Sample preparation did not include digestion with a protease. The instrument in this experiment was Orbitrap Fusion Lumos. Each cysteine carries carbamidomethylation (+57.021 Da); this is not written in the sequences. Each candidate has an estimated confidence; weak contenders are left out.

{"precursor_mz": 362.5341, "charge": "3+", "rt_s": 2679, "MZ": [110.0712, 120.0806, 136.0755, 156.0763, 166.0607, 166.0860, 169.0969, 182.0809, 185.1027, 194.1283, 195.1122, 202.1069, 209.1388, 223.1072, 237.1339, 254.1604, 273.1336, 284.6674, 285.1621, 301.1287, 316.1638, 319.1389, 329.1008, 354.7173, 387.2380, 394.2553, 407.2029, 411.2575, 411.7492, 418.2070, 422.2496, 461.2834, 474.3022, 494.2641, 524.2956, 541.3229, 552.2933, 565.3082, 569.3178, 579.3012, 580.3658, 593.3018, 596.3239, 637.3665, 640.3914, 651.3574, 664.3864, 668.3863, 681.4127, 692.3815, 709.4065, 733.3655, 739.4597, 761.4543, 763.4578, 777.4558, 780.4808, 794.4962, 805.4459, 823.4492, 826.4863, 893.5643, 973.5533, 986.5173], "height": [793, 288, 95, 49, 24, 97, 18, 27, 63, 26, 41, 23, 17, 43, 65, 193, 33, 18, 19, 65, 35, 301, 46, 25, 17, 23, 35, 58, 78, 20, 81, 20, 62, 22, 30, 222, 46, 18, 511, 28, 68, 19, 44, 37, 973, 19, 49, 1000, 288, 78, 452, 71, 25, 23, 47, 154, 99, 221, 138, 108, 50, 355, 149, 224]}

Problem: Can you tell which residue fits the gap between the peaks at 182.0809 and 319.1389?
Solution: The distance between the peaks is 137.0580, which fits the residue mass of histidine (H), 137.0589.

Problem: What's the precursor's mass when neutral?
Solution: 1084.580 Da, from (m/z − 1.00728) × 3.

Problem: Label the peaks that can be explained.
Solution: 182.0809 is y1, 319.1389 is y2, 418.2070 is y3, 733.3655 is y6, 986.5173 is y8, 668.3863 is b6, 301.1287 is y2-H2O, 651.3574 is b6-NH3, 640.3914 is a6, 316.1638 is int(PAF), 422.2496 is int(PRPA), 552.2933 is int(PAFVH), 569.3178 is int(PRPAF), 110.0712 is H immonium, 120.0806 is F immonium, 136.0755 is Y immonium

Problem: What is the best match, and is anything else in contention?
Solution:
  VPRPAFVHY [0.99]

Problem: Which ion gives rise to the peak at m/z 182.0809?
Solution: It is y1 at m/z 182.0809: the last residue (Y), charge 1+.

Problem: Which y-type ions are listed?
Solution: y1, y2, y3, y6 and y8.

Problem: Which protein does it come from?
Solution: Proline-, glutamic acid- and leucine-rich protein 1 (PELP1, Q8IZL8, Homo sapiens), residues 760 to 768.